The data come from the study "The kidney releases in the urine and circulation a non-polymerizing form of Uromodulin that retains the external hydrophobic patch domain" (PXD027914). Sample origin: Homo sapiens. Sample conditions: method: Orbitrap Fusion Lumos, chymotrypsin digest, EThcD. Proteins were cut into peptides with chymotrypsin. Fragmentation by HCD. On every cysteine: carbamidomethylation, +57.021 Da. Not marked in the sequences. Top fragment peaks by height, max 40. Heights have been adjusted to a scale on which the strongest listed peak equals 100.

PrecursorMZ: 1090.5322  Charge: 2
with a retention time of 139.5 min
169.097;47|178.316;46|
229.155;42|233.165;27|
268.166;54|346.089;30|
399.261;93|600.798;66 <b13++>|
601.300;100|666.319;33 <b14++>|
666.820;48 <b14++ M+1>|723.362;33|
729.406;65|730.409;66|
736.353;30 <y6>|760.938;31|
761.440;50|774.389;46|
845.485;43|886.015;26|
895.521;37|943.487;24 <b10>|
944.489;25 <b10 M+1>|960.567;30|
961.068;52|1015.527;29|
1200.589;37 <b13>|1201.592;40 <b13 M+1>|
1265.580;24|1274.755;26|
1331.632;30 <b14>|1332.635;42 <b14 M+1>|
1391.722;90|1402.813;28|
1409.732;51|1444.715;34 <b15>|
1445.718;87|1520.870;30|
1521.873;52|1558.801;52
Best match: GIAGSDVSKQAADMILLDDNF, tentative, 60%
Observed mass: 2179.050 Da